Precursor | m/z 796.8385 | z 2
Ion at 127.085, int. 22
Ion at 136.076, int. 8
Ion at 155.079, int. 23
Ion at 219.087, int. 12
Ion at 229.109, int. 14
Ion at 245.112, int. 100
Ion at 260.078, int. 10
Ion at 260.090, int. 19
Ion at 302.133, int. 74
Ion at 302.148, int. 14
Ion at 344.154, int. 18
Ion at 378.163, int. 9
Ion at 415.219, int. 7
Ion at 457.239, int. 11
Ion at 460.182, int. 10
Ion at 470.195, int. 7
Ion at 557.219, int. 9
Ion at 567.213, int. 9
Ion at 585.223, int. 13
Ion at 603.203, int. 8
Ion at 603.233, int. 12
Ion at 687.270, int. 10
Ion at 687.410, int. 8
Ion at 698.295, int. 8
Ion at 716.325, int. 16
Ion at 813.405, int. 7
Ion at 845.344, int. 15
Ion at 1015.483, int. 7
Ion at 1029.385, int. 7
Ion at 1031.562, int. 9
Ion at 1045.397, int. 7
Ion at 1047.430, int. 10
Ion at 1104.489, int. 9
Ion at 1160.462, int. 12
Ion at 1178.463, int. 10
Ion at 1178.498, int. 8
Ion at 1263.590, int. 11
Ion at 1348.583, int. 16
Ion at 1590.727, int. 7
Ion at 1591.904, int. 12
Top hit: SGDLDDLEDSMIGPE
Conf.: secure
Modified residues: none; Formula: C64H101N15O30S; Mass error: +4.1 ppm; Share of listed intensity explained: 60%; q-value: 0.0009; Protein match: Syndecan-4 (SDC4, P31431); Neutral mass: 1591.662 Da; Order taken from the database: S1-D3, L4-D6, D9-S10, P14-E15
Interpreted peaks:
Ion at 127.085, int. 22 ?
Ion at 136.076, int. 8 ?
Ion at 155.079, int. 23 ?
Ion at 219.087, int. 12 ?
Ion at 229.109, int. 14 ?
Ion at 245.112, int. 100 y(2)
Ion at 260.078, int. 10 ?
Ion at 260.090, int. 19 b(3)
Ion at 302.133, int. 74 y(3)
Ion at 302.148, int. 14 ?
Ion at 344.154, int. 18 int(DLD)
Ion at 378.163, int. 9 ?
Ion at 415.219, int. 7 y(4)
Ion at 457.239, int. 11 int(LDDL)
Ion at 460.182, int. 10 ?
Ion at 470.195, int. 7 b(5)-H2O
Ion at 557.219, int. 9 ?
Ion at 567.213, int. 9 ?
Ion at 585.223, int. 13 b(6)-H2O
Ion at 603.203, int. 8 ?
Ion at 603.233, int. 12 b(6)
Ion at 687.270, int. 10 ?
Ion at 687.410, int. 8 ?
Ion at 698.295, int. 8 b(7)-H2O
Ion at 716.325, int. 16 b(7)
Ion at 813.405, int. 7 ?
Ion at 845.344, int. 15 b(8)
Ion at 1015.483, int. 7 ?
Ion at 1029.385, int. 7 b(10)-H2O
Ion at 1031.562, int. 9 ?
Ion at 1045.397, int. 7 ?
Ion at 1047.430, int. 10 b(10)
Ion at 1104.489, int. 9 ?
Ion at 1160.462, int. 12 b(11)-H2O
Ion at 1178.463, int. 10 b(11)
Ion at 1178.498, int. 8 ?
Ion at 1263.590, int. 11 ?
Ion at 1348.583, int. 16 b(13)
Ion at 1590.727, int. 7 ?
Ion at 1591.904, int. 12 ?

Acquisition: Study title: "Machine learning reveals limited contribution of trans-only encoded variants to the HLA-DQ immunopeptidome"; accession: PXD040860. Sample from Homo sapiens. Keep in mind that nobody digested this sample with a protease before measuring it. Instrument = TripleTOF 5600.